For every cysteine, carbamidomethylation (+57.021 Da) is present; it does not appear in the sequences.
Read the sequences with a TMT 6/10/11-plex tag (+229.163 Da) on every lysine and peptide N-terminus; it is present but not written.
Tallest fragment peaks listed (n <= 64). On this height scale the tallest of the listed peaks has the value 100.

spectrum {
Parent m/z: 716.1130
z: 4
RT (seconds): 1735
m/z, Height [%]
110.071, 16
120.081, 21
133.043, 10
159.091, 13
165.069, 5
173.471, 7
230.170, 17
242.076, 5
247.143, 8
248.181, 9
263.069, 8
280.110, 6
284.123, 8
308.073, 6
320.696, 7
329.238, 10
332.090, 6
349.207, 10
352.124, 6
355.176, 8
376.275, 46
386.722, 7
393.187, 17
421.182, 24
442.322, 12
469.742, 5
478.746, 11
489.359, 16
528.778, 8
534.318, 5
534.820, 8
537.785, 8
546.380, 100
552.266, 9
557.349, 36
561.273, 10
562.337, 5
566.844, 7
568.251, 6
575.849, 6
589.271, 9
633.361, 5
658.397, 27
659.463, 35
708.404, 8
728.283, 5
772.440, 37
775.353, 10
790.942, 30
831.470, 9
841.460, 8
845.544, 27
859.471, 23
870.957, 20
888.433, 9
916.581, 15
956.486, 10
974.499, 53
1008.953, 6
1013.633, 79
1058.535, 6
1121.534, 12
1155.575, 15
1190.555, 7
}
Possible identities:
1) VLDTGGSDM[+15.9949]CFPADHPAWLGLK	0.99
Modifications: oxidation on M9; Elemental formula: C122[13C]8H199N29[15N]2O37S2; Cleavages seen: 18 of 21; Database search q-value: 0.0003; Source protein: Putative thiamin pyrophosphate binding protein (CTHT_0021400, G0S3I7); Residues: 359-380; Taxon: Chaetomium thermophilum; Neutral mass: 2860.423 Da; Residues the ladder does not order: F11-A13
Assigned peaks: y1 376.275; y2 489.359; y3 546.380; y4 659.463; y5 845.544; y6 916.581; y7 1013.633; y8^2 575.849; y9^2 633.361; y12^2 790.942; y13^2 870.957; b1 329.238; b2 442.322; b3 557.349; b4 658.397; b6 772.440; b7 859.471; b8 974.499; b9 1121.534; b17^2 1008.953; y11-H2O^2 708.404; b7-H2O 841.460; b8-H2O 956.486; a7 831.470; int. DM[+15.9949] 263.069; int. PAD 284.123; int. M[+15.9949]C 308.073; int. PAW 355.176; int. PADH 421.182; int. PADHPA 589.271; H immonium 110.071; F immonium 120.081; C(cam) immonium 133.043; W immonium 159.091; whole tag 230.170

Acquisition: Sample origin: Thermochaetoides thermophila. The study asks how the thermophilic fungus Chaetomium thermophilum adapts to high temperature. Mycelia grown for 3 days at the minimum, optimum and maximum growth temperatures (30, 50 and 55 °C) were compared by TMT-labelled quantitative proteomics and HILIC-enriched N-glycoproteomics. Sample conditions: strain: CGMCC 3.17990; material: mycelium; medium: CCM medium; time: 3 days growth; temperature: 30, 50 and 55 °C mixed in one TMT set; fraction: 4. The proteins had been digested by trypsin. Instrument = Q Exactive Plus; fragmentation = HCD.